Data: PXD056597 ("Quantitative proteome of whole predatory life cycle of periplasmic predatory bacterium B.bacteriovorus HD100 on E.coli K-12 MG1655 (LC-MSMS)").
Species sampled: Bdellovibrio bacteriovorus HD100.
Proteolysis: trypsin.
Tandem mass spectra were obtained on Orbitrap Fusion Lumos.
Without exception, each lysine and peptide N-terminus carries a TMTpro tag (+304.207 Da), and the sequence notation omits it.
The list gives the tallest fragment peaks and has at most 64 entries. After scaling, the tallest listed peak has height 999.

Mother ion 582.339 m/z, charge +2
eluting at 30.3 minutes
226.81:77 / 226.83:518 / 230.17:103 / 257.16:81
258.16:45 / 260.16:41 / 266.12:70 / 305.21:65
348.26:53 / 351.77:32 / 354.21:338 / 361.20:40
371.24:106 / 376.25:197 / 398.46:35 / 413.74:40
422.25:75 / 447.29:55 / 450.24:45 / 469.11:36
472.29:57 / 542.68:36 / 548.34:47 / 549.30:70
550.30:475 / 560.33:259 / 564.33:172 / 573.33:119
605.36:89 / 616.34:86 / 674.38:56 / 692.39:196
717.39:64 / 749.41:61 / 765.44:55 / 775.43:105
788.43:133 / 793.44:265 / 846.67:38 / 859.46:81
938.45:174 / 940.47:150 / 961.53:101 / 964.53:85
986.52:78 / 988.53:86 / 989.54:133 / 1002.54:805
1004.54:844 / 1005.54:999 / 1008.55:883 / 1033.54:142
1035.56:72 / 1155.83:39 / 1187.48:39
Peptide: AATGSTPVR, near certain
PTMs: only the fixed ones
Chemical formula: C43[13C]7H87N13[15N]2O16
Explained intensity: 24%
Bonds covered: 6 of 8
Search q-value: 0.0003
Precursor neutral mass: 1162.663 Da
Assignments: 371.24 -> y3 | 472.29 -> y4 | 616.34 -> y6 | 717.39 -> y7 | 788.43 -> y8 | 376.25 -> b1 | 447.29 -> b2 | 548.34 -> b3 | 605.36 -> b4 | 692.39 -> b5 | 793.44 -> b6 | 257.16 -> y2-NH3 | 354.21 -> y3-NH3 | 674.38 -> b5-H2O | 775.43 -> b6-H2O | 348.26 -> a1 | 765.44 -> a6 | 573.33 -> p-H2O++ | 305.21 -> cleaved tag